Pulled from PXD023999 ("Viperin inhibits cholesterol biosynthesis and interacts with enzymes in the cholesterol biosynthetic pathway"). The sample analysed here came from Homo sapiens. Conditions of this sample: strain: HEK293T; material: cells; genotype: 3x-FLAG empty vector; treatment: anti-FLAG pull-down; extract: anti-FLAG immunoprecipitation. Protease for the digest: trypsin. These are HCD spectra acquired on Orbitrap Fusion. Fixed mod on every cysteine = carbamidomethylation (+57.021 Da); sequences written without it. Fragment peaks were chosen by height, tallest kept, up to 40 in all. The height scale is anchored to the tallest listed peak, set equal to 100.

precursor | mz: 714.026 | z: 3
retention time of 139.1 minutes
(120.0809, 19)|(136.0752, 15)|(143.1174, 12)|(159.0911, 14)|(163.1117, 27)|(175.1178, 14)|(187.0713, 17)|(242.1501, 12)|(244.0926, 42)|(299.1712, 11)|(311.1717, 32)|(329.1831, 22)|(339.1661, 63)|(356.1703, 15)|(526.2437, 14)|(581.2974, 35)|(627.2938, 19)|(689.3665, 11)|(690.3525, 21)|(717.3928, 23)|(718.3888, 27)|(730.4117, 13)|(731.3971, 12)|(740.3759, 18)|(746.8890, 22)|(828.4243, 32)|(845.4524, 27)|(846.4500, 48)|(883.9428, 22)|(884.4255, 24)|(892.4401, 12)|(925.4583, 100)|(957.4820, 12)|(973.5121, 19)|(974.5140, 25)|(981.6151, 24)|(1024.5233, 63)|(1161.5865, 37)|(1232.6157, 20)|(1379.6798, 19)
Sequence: ADGLQYIFAHVGQLTGMYR
Match probability: 0.99
Modifications: none
Molecular formula: C97H146N26O27S
Intensity explained: 63%
Bonds covered: 14 of 18
From protein: Pre-mRNA-processing-splicing factor 8 (PRPF8, Q6P2Q9)
Species: Homo sapiens
Measured neutral mass: 2139.056 Da
Stretches of unproven order: A1-D2, G12-Q13, G16-Y18
Fragment matches:
120.0809: immonium F
136.0752: immonium Y
175.1178: y1+
187.0713: b2+
242.1501: internal LQ
244.0926: b3+
299.1712: internal GLQ
339.1661: b4-H2O+
356.1703: internal FAH
526.2437: y4+
581.2974: y10++
627.2938: y5+
690.3525: y12++
740.3759: y6+
746.8890: y13++
828.4243: y14++
883.9428: y15-NH3++
892.4401: y15++
925.4583: y8+
1024.5233: y9+
1161.5865: y10+
1232.6157: y11+
1379.6798: y12+